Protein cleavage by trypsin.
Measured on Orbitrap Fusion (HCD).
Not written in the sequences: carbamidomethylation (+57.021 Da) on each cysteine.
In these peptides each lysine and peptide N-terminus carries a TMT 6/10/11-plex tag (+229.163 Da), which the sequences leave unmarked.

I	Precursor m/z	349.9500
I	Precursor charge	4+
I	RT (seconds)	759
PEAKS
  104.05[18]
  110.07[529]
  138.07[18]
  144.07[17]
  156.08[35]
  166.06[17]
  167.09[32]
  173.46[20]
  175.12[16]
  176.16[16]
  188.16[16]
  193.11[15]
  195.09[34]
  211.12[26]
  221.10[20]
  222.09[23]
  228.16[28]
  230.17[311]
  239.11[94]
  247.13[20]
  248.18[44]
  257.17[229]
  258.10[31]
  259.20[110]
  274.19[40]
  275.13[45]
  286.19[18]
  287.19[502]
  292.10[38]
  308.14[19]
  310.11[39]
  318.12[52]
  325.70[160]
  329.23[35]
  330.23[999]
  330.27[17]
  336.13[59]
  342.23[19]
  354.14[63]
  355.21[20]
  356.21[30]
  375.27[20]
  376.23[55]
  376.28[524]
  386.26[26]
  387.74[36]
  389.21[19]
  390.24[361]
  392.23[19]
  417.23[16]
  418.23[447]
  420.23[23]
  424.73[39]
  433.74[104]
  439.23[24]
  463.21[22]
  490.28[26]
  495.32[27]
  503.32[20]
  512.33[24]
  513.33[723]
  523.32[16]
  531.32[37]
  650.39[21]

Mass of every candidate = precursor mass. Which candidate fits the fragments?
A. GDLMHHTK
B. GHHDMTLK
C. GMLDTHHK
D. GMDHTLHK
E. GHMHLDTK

C fits best. b and y ions matched to peaks: 3 for A, 2 for B, 11 for C, 6 for D and 2 for E.

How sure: 99%
What each peak is:
imm(M)	104.05
imm(H)	110.07
int(TH-CO)	211.12
int(TH-H2O)	221.10
cleaved tag	230.17
int(TH)	239.11
int(HH-CO)	247.13
y2++	257.17
a1	259.20
int(HH)	275.13
b1	287.19
y3++	325.70
int(DTH-H2O)	336.13
int(DTH)	354.14
y4++	376.23
y1	376.28
a2	390.24
b2	418.23
y5-H2O++	424.73
y5++	433.74
y6++	490.28
y2-H2O	495.32
a3	503.32
y2	513.33
b3	531.32
y3	650.39